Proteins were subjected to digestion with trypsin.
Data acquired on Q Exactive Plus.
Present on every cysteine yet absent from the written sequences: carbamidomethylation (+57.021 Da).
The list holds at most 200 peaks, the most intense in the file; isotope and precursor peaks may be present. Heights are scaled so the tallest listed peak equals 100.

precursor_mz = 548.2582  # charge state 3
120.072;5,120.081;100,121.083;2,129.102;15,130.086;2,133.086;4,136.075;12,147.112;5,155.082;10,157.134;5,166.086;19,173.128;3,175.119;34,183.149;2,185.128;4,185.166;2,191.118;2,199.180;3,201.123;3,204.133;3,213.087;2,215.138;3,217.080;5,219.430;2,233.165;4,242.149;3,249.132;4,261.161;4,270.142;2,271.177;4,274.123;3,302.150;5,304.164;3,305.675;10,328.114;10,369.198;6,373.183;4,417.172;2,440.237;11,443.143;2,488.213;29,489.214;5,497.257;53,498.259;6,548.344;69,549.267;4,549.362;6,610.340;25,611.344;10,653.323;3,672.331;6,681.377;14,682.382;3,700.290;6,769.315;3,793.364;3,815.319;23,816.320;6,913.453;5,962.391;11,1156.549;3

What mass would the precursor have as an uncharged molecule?
In daltons, 1641.753, from (m/z − 1.00728) × 3.

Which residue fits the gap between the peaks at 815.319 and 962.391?
The peaks are 147.072 apart, matching phenylalanine (F) with residue mass 147.068.

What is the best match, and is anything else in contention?
PGFADPDDFALGAGHR
Match probability: 0.99

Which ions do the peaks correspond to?
y1+ 175.12, y3+ 369.20, y4+ 440.24, y5+ 497.26, y5++ 249.13, y6+ 610.34, y6++ 305.68, y7+ 681.38, b2+ 155.08, b3+ 302.15, b4+ 373.18, b5+ 488.21, b7+ 700.29, b8+ 815.32, b9+ 962.39, internal AL-CO 157.13, internal AL 185.13, internal DP 213.09, internal ALG 242.15, internal DPD 328.11, internal DPDD 443.14, immonium F 120.08, immonium F isotope 121.08, b5+ isotope 489.21, y5+ isotope 498.26, y6+ isotope 611.34, y7+ isotope 682.38, b8+ isotope 816.32

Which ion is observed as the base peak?
m/z 120.081: immonium F, the immonium ion of phenylalanine.